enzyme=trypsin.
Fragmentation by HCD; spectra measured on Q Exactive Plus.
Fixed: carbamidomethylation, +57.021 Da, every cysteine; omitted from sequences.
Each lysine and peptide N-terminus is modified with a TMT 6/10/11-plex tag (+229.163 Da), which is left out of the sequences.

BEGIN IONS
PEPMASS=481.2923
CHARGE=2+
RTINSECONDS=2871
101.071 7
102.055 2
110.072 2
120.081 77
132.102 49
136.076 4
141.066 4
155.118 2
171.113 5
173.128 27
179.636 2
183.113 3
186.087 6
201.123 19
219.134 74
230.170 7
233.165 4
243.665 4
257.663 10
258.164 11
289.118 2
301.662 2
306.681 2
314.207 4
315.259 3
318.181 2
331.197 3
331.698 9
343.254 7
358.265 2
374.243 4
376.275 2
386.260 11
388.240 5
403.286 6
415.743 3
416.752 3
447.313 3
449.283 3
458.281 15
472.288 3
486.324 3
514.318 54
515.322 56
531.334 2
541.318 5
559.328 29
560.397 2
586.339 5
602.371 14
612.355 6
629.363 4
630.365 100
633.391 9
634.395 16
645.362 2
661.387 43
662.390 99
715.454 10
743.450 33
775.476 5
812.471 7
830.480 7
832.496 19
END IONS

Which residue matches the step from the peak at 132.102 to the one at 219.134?
Spacing 87.032 -> serine (S), residue mass 87.032.

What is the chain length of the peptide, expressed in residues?
7 amino acid residues.

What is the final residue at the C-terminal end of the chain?
Leucine or isoleucine (L/I).

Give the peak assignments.
132.102,y1 +L
219.134,y2 +S
343.254,b1 +I
458.281,b2 +D
559.328,b3 +T
630.365,b4 +A
743.450,b5 +L
830.480,b6 +S
201.123,y2-H2O
314.207,y3-H2O
541.318,b3-H2O
612.355,b4-H2O
812.471,b6-H2O
315.259,a1
531.334,a3
602.371,a4
715.454,a5
472.288,p-H2O²⁺
230.170,cleaved tag

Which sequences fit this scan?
{"IDTALSL": "99%"}

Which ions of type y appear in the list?
y1 and y2.